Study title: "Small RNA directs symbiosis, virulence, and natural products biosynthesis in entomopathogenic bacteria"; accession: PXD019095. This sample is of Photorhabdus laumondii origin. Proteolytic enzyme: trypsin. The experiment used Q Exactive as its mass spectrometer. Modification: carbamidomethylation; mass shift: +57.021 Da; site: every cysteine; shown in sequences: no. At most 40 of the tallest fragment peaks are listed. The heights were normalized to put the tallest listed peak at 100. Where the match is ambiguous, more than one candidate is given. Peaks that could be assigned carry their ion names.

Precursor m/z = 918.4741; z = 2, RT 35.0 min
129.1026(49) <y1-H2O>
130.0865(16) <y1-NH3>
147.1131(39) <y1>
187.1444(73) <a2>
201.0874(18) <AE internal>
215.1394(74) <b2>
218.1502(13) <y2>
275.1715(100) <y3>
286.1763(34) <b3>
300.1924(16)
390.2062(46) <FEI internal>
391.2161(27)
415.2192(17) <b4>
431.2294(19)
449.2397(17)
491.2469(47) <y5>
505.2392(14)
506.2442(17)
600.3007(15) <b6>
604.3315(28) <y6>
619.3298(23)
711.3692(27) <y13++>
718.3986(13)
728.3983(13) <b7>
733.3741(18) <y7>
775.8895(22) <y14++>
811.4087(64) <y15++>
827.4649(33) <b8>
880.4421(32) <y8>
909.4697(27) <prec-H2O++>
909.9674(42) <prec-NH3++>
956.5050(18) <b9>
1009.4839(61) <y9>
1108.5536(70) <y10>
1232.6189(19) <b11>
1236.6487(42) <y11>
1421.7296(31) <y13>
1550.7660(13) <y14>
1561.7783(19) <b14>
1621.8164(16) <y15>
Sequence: TLAEGQKVEFEITDGAK
Match confidence: secure
Molecular formula: C80H130N20O29
Precursor error: +1.3 ppm
Share of listed intensity explained: 89%
Bonds covered: 13 of 16
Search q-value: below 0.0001
From protein: Cold shock-like protein (cspE, Q7N769)
Protein positions: 44-60